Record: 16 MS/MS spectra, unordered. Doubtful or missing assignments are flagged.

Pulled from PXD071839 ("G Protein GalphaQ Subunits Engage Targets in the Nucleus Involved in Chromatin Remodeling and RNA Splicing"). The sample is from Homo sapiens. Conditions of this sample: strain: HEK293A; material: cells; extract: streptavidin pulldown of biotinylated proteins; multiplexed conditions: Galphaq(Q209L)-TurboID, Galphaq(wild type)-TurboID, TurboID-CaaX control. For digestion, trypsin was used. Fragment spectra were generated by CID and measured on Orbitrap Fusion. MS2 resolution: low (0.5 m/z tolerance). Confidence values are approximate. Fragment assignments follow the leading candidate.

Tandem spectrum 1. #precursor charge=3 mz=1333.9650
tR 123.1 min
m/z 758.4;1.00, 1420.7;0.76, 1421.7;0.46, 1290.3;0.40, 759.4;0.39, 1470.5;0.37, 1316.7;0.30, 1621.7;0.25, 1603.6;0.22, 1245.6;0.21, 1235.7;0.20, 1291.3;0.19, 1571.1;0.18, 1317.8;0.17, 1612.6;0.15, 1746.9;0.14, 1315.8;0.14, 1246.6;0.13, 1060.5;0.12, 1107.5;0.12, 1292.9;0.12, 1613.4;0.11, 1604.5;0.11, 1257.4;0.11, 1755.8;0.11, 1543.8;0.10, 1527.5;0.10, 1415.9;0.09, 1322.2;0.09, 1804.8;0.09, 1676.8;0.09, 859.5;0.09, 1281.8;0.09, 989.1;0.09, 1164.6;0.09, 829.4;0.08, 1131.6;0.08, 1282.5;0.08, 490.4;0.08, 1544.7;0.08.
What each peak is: y7 859.5 | y9 1060.5 | y10 1131.6 | y11 1245.6 | y12 1316.7 | y13 1415.9 | y15 1543.8 | y19++ 989.1 | y25++ 1290.3 | b2 490.4 | b6 829.4 | b8 1107.5 | b9 1164.6 | b10 1235.7 | b12 1420.7 | b16 1746.9 | b23++ 1257.4 | b24++ 1292.9 | b28++ 1470.5 | b29++ 1527.5 | b30++ 1571.1 | y6 or b5 758.4 | b31-H2O++ or y32-H2O++ 1612.6 | y32++ or b31++ 1621.7 | y11 isotope 1246.6 | y12 isotope 1317.8 | b12 isotope 1421.7 | y15 isotope 1544.7
Proposed peptide: (tmtpro)-GQPGNAYDGAGQPSAAYLSMSQGAVANANSTPPPYER with an M+1 precursor
Match confidence: 30%
Lower-ranked matches: (tmtpro)-GQPGNAYDGAGQPSAAYLSMSQ(deam)GAVANANSTPPPYER (prob. 30%); (tmtpro)-GQPGNAYDGAGQ(deam)PSAAYLSMSQGAVANANSTPPPYER (prob. 10%); (tmtpro)-GQPGNAYDGAGQPSAAYLSMSQGAVAN(deam)ANSTPPPYER (prob. 5%)
Neutral mass: 3998.873 Da (M+1 peak)

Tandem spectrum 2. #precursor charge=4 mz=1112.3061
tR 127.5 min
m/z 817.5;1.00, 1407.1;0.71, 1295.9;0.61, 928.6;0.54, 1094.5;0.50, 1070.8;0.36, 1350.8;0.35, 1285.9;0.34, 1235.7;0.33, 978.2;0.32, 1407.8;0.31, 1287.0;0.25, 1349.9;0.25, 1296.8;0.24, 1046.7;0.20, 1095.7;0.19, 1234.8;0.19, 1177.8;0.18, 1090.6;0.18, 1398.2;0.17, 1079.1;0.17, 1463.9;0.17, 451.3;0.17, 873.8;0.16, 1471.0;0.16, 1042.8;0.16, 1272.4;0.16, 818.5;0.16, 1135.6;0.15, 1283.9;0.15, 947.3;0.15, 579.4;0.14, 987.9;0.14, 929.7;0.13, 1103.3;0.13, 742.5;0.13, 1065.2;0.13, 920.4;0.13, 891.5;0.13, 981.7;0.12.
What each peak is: y1 451.3 | y2 579.4 | y3 742.5 | y13++ 928.6 | y14++ 978.2 | y16++ 1070.8 | y18++ 1177.8 | y20++ 1285.9 | y22++ 1407.1 | b6 891.5 | b8 1135.6 | b9 1234.8 | b10 1349.9 | b13++ 817.5 | b17++ 1046.7 | b22++ 1295.9 | y5-NH3 981.7 | b6-H2O 873.8
Proposed peptide: (tmtpro)-SAIGEEDEVN(deam)GNLLETDVDGQVGTTQENLNQQYQK(tmtpro) with an M+1 precursor
Match confidence: 65%
Lower-ranked matches: (tmtpro)-SAIGEEDEVNGN(deam)LLETDVDGQVGTTQENLNQQYQK(tmtpro) with an M+1 precursor (prob. 10%); (tmtpro)-SAIGEEDEVNGNLLETDVDGQVGTTQENLNQQYQK(tmtpro) with an M+2 precursor (prob. 5%)
Neutral mass: 4445.195 Da (M+1 peak)

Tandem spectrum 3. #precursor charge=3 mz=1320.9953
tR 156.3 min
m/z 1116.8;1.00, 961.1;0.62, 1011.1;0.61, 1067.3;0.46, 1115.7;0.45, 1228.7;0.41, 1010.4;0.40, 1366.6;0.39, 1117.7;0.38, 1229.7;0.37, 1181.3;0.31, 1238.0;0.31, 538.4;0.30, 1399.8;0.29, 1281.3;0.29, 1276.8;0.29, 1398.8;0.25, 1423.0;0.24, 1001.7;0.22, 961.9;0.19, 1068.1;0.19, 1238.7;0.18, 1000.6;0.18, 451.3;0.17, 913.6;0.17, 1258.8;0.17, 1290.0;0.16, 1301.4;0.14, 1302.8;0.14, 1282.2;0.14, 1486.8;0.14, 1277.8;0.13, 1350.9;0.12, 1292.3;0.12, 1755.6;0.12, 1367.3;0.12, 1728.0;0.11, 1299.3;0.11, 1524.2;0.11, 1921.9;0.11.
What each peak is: y1 451.3 | y2 538.4 | y5 913.6 | y6 1000.6 | y7 1115.7 | y8 1228.7 | y10 1398.8 | y13 1728.0 | b14 1921.9 | b15++ 1011.1 | b16++ 1067.3 | b17++ 1116.8 | b18++ 1181.3 | b19++ 1238.0 | b22++ 1366.6 | b23++ 1423.0 | b25++ 1524.2 | b29++ 1755.6 | y8 isotope 1229.7
Proposed peptide: (tmtpro)-SPEDGEDEEEEEQ(deam)LVLVELSGIIDSDFLSK(tmtpro) with an M+1 precursor
Match confidence: 80%
Lower-ranked matches: (tmtpro)-SPEDGEDEEEEEQLVLVELSGIIDSDFLSK(tmtpro) with an M+2 precursor (prob. 10%)
Neutral mass: 3959.964 Da (M+1 peak)

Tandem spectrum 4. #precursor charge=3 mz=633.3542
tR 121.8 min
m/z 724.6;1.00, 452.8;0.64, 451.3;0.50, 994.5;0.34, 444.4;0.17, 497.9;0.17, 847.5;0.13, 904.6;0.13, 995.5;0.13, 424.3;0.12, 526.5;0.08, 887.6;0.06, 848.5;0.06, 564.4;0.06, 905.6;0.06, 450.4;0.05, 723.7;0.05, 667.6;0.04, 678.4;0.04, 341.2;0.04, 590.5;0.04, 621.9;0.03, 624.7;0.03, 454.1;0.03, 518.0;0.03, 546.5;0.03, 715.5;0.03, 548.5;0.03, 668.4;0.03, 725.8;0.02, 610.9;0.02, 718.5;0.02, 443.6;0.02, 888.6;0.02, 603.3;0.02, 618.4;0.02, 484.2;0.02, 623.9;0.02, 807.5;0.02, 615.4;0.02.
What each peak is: y1 451.3 | y2 564.4 | y3 678.4 | y4 807.5 | y5 904.6 | y5++ 452.8 | y6++ 526.5 | b3 590.5 | b4 718.5 | b5 847.5 | b5++ 424.3 | b6 994.5 | b6++ 497.9 | b8++ 610.9 | b10++ 724.6 | y5-NH3 887.6 | b5 isotope 848.5 | y5-NH3 isotope 888.6 | y5 isotope 905.6 | b6 isotope 995.5
Proposed peptide: (tmtpro)-N(deam)GIQEFPENIK(tmtpro)
Match confidence: 90%
Mods: a TMTpro tag on the N-terminus, deamidation on N1 and a TMTpro tag on K11
Formula: C73[13C]14H138N16[15N]4O26
Neutral mass: 1897.041 Da

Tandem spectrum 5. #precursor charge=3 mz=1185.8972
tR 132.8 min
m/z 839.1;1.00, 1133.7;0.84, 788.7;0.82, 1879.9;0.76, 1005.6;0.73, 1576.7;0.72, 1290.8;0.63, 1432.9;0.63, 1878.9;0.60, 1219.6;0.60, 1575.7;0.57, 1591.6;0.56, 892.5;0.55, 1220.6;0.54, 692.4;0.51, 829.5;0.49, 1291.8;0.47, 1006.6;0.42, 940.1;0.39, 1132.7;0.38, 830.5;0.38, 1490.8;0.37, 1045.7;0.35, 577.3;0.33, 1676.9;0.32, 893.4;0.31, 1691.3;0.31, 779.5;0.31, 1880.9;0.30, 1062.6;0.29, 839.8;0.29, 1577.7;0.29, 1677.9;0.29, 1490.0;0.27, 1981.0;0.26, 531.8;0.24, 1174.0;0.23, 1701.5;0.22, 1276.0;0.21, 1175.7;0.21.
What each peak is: no assignments
Proposed peptide: no reliable match
Neutral mass: 3554.670 Da

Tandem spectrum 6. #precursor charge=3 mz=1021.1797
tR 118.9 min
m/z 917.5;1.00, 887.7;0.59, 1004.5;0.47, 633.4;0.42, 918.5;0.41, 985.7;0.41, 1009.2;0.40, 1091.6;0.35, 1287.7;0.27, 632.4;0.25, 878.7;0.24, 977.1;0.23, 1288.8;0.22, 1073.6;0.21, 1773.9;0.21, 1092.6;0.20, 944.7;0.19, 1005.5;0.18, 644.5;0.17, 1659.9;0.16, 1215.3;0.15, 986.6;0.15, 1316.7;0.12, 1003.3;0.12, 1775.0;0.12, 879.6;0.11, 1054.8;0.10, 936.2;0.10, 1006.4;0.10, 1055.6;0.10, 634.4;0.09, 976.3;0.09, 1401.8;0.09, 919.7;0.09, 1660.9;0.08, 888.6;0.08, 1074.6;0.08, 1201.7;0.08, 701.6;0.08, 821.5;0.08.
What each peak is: y5 632.4 | y8 917.5 | y9 1004.5 | y10 1091.6 | y12 1287.7 | y12++ 644.5 | y13 1401.8 | y13++ 701.6 | b3 633.4 | b6 944.7 | b7 1073.6 | b8 1201.7 | b9 1316.7 | b13 1659.9 | b14 1773.9 | b14++ 887.7 | b15++ 936.2 | b16++ 985.7 | b21++ 1215.3 | b13-H2O++ 821.5 | b14-H2O++ 878.7 | b3 isotope 634.4 | y8 isotope 918.5 | y9 isotope 1005.5 | y10 isotope 1092.6 | b13 isotope 1660.9 | b14 isotope 1775.0
Proposed peptide: (tmtpro)-SQLPTLEQDGGTQNPVSSPGMSQELR with an M+1 precursor
Match confidence: 85%
Mods: a TMTpro tag on the N-terminus
Formula: C121[13C]7H211N35[15N]2O47S
Neutral mass: 3060.517 Da (M+1 peak)

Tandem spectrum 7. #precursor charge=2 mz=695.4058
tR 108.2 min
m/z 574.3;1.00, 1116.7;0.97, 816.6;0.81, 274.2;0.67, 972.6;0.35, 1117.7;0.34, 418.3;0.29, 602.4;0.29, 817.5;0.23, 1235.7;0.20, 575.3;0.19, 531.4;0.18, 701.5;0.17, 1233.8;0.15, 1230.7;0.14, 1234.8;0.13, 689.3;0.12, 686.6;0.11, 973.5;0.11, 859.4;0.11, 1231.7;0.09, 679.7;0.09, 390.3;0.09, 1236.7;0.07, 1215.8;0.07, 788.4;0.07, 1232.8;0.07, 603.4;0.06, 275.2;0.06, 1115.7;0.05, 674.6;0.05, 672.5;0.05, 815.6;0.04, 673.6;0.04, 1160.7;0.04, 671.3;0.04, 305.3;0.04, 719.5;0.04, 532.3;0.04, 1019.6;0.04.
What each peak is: y2 274.2 | y5 574.3 | y6 689.3 | y7 788.4 | y8 859.4 | y9 972.6 | b1 418.3 | b2 531.4 | b3 602.4 | b4 701.5 | b5 816.6 | b8 1116.7 | b9 1215.8 | y6-H2O 671.3 | a1 390.3 | prec-H2O++ 686.6 | b2 isotope 532.3 | y5 isotope 575.3 | b3 isotope 603.4 | b5 isotope 817.5 | y9 isotope 973.5 | b8 isotope 1117.7
Proposed peptide: (tmtpro)-ILAVN(deam)GQDVR
Match confidence: 95%
Mods: a TMTpro tag on the N-terminus and deamidation on N5
Formula: C54[13C]7H105N15[15N]2O19
Neutral mass: 1388.797 Da

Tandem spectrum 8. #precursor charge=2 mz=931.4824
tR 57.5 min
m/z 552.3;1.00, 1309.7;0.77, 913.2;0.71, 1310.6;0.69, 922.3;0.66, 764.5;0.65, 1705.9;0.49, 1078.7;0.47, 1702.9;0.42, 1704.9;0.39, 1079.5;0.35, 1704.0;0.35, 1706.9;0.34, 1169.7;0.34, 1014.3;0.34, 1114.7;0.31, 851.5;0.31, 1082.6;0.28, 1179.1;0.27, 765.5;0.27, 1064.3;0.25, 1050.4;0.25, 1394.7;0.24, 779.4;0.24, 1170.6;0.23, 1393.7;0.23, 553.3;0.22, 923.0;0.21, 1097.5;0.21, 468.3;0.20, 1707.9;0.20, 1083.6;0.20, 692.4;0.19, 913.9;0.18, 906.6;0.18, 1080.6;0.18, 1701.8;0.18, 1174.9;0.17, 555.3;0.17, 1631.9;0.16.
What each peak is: y2 552.3 | y4 764.5 | y5 851.5 | y8 1082.6 | y9 1169.7 | y11 1393.7 | b1 468.3 | b2 555.3 | b3 692.4 | b4 779.4 | b8 1097.5 | b10 1309.7 | prec-H2O++ 922.3 | y2 isotope 553.3 | y4 isotope 765.5 | y8 isotope 1083.6 | y9 isotope 1170.6 | b10 isotope 1310.6 | y11 isotope 1394.7
Proposed peptide: (tmtpro)-YSHSGSSSPDTK(tmtpro) with an M+1 precursor
Match confidence: 99%
Mods: a TMTpro tag on the N-terminus and a TMTpro tag on K12
Formula: C67[13C]14H127N17[15N]4O28
Neutral mass: 1860.950 Da (M+1 peak)

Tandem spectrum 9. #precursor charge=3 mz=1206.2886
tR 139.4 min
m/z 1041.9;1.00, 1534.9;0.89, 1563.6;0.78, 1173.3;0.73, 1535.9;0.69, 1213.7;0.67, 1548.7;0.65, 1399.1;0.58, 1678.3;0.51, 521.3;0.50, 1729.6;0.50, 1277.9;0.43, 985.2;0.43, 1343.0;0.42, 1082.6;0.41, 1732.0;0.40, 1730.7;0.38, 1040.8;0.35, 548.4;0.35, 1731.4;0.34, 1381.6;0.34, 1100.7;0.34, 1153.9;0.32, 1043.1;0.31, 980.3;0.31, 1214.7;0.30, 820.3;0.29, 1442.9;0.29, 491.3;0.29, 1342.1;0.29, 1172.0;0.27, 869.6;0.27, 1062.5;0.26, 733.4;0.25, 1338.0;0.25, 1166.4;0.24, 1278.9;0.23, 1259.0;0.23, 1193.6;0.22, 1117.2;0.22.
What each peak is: y5 521.3 | y7 733.4 | y8 820.3 | y10 1062.5 | y16++ 1040.8 | y18++ 1153.9 | y20++ 1259.0 | y23++ 1381.6 | y27++ 1563.6 | b2 491.3 | b3 548.4 | b9 1100.7 | b10 1213.7 | b14++ 985.2 | b15++ 1041.9 | b17++ 1172.0 | b19++ 1277.9 | b20++ 1342.1 | b21++ 1399.1 | b24++ 1548.7 | b27++ 1678.3 | b9-H2O 1082.6 | y19-H2O++ or y19-NH3++ 1193.6 | y14 or y26++ 1534.9 | b10 isotope 1214.7
Proposed peptide: (tmtpro)-ADGSGYGSTLPPEK(tmtpro)LPYLVELSPDGSDSR with an M+1 precursor
Match confidence: 99%
Mods: a TMTpro tag on the N-terminus and a TMTpro tag on K14
Formula: C147[13C]14H253N35[15N]4O54
Neutral mass: 3615.844 Da (M+1 peak)

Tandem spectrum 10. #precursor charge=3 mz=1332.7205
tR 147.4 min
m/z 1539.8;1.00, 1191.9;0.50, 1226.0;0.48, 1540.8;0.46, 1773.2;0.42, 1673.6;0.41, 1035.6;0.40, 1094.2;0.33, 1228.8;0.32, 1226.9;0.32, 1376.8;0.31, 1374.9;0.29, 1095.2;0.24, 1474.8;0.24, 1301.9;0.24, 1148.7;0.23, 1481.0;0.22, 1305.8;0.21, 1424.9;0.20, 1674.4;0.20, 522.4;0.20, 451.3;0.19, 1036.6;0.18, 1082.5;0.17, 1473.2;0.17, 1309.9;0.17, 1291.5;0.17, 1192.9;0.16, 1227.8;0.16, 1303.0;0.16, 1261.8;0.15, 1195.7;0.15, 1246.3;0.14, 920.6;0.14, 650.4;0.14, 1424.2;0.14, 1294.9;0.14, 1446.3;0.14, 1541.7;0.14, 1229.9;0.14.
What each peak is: y1 451.3 | y2 522.4 | y3 650.4 | y6 920.6 | y7 1035.6 | y8 1148.7 | y9 1261.8 | y10 1374.9 | y20++ 1228.8 | b10 1305.8 | b11 1376.8 | b12 1539.8 | b24++ 1424.2 | b25++ 1481.0 | b29++ 1673.6 | b31++ 1773.2 | y7 isotope 1036.6 | b12 isotope 1540.8
Proposed peptide: (tmtpro)-YGPEALAGNQAYPSLLEAQEDVLLLDAQAQAK(tmtpro) with an M+1 precursor
Match confidence: 85%
Mods: a TMTpro tag on the N-terminus and a TMTpro tag on K32
Formula: C166[13C]14H286N40[15N]4O57
Neutral mass: 3995.140 Da (M+1 peak)

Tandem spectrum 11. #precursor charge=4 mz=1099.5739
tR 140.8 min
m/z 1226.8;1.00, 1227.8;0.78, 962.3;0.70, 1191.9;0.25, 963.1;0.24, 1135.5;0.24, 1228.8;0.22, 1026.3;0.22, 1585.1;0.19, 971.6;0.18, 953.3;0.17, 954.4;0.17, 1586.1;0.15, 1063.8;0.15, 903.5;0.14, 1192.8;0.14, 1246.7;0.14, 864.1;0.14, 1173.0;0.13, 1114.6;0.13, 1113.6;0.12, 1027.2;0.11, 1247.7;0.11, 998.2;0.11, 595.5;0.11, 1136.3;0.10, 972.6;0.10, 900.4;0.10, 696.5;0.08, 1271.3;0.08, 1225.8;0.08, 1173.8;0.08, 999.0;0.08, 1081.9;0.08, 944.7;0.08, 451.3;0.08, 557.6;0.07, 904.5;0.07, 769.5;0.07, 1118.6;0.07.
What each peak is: y1 451.3 | y3 595.5 | y4 696.5 | y9 1114.6 | y16++ 864.1 | y18++ 962.3 | y19++ 1026.3 | y21++ 1135.5 | y22++ 1191.9 | y31++ 1585.1 | b5 903.5 | b7 1113.6 | b8 1226.8 | b16++ 971.6 | b18++ 1063.8 | b20++ 1173.0 | b5 isotope 904.5 | b8 isotope 1227.8
Proposed peptide: (tmtpro)-YFSSNPIIPSQSAASSAIAFQPVGTGGVQLC(cam)GGGSTGSK(tmtpro) with an M+1 precursor
Match confidence: 55%
Lower-ranked matches: (tmtpro)-YFSSNPIIPSQSAASSAIAFQPVGTGGVQ(deam)LC(cam)GGGSTGSK(tmtpro) (prob. 15%); (tmtpro)-YFSSNPIIPSQSAASSAIAFQ(deam)PVGTGGVQLC(cam)GGGSTGSK(tmtpro) (prob. 10%)
Neutral mass: 4394.266 Da (M+1 peak)

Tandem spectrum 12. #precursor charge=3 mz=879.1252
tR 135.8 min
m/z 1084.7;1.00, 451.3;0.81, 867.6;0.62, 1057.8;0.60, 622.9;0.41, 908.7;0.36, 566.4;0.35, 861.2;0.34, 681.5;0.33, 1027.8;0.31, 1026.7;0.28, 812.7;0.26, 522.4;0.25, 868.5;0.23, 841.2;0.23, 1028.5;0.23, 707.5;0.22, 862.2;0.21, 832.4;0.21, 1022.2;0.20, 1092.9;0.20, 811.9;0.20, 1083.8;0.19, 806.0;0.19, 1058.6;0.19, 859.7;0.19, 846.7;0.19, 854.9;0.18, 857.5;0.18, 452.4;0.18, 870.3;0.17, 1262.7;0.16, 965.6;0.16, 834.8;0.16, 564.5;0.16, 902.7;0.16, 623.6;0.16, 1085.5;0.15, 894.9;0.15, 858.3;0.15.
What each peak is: y1 451.3 | y2 566.4 | y5 867.6 | y13++ 902.7 | b5 832.4 | b9 1262.7 | b10++ 681.5 | b9-H2O++ 622.9 | b16-H2O++ 1026.7 | y1 isotope 452.4 | y5 isotope 868.5
Proposed peptide: (tmtpro)-ISDVIEDSVVEDYN(deam)SVDK(tmtpro)
Match confidence: 55%
Lower-ranked matches: (tmtpro)-ISDVIEDSVVEDYNSVDK(tmtpro) with an M+1 precursor (prob. 5%)
Neutral mass: 2634.354 Da

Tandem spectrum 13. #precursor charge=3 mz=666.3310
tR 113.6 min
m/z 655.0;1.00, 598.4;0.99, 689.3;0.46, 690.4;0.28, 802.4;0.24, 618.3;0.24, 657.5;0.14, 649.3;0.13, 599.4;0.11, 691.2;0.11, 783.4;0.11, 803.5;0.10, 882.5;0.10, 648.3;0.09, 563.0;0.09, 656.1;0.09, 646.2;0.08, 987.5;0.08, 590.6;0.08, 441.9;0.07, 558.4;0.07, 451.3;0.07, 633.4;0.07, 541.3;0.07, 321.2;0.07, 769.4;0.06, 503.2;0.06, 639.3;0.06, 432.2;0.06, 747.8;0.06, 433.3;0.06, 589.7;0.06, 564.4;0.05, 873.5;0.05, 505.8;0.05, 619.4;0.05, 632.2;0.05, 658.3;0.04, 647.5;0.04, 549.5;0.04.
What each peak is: y3 432.2 | y4 503.2 | y5 618.3 | y6 689.3 | y7 802.4 | y8 873.5 | y9 987.5 | y10++ 558.4 | b4 769.4 | b5 882.5 | b7++ 563.0 | b8++ 598.4 | b9++ 655.0 | y5 isotope 619.4 | y7 isotope 803.5
Proposed peptide: (tmtpro)-QC(triox)ANLQNAIADAEQR
Match confidence: 85%
Mods: a TMTpro tag on the N-terminus and trioxidation on C2
Formula: C73[13C]7H134N24[15N]2O31S
Neutral mass: 1995.971 Da

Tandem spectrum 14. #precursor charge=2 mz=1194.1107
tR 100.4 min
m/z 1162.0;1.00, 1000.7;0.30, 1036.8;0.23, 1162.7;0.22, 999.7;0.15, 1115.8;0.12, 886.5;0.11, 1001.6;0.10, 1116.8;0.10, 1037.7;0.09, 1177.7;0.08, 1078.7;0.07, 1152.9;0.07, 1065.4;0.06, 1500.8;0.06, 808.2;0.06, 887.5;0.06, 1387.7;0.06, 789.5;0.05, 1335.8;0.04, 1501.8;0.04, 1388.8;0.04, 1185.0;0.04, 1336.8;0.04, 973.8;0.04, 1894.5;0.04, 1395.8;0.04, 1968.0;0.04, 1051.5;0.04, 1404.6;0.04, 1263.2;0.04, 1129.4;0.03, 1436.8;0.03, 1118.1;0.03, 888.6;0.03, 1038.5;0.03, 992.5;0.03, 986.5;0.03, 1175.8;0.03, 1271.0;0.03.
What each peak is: y7 789.5 | y8 886.5 | y9 999.7 | y12 1335.8 | b8 1051.5 | b11 1387.7 | b12 1500.8 | b17++ 992.5 | y8 isotope 887.5 | y12 isotope 1336.8 | b11 isotope 1388.8 | b12 isotope 1501.8
Proposed peptide: (tmtpro)-M(ox)EGGGAEVHAQLPSLEGDLR with an M+1 precursor
Match confidence: 85%
Mods: a TMTpro tag on the N-terminus and oxidation on M1
Formula: C94[13C]7H165N27[15N]2O35S
Neutral mass: 2386.207 Da (M+1 peak)

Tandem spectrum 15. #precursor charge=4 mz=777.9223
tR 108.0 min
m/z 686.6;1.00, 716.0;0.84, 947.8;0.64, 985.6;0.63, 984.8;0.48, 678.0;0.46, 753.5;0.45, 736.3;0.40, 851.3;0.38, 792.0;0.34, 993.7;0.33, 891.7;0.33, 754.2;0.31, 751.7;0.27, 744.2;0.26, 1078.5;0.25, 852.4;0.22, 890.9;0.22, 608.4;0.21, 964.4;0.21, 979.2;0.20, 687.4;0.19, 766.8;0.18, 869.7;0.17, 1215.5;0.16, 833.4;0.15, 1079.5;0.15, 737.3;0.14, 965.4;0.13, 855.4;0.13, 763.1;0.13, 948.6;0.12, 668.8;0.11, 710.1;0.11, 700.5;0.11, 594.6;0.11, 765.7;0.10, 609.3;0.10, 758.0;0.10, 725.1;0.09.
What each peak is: y6 736.3 | y7 851.3 | y8 964.4 | y9 1078.5 | y10 1215.5 | y10++ 608.4 | y12++ 700.5 | y15++ 869.7 | b7++ 686.6 | b10++ 855.4 | b11++ 890.9 | b12++ 947.8 | b13+++ 678.0 | b14+++ 716.0 | b15+++ 753.5 | b16+++ 792.0 | b21+++ 979.2 | y6 isotope 737.3 | y7 isotope 852.4 | y8 isotope 965.4 | y9 isotope 1079.5
Proposed peptide: (tmtpro)-IYSGTIK(tmtpro)PQLAIHNIN(deam)GNC(cam)TER
Match confidence: 90%
Mods: a TMTpro tag on the N-terminus, a TMTpro tag on K7, deamidation on N16 and carbamidomethylation on C19
Formula: C123[13C]14H224N34[15N]4O41S
Neutral mass: 3107.660 Da

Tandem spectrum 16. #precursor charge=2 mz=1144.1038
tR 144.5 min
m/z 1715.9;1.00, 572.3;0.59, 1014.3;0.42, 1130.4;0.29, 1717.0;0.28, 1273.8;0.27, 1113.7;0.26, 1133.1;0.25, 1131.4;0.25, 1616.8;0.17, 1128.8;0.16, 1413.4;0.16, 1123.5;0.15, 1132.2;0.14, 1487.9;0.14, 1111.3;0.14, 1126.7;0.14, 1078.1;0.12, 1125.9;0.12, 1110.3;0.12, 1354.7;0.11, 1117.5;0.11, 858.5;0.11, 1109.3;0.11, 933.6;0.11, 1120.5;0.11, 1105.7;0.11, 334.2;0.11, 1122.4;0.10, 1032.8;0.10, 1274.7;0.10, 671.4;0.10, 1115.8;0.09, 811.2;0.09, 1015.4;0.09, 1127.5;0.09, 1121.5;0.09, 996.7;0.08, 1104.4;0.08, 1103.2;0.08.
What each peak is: y5 572.3 | y6 671.4 | y9 1014.3 | y10 1113.7 | y13 1354.7 | b6 933.6 | b10 1273.8 | b12 1487.9 | b13 1616.8 | b14 1715.9 | y9 isotope 1015.4 | b10 isotope 1274.7 | b14 isotope 1717.0
Proposed peptide: (tmtpro)-LEGDLTGPSVDVEVPDVEL
Match confidence: 90%
Mods: a TMTpro tag on the N-terminus
Formula: C94[13C]7H164N20[15N]2O37
Neutral mass: 2286.193 Da
Specificity: one end was not made by the enzyme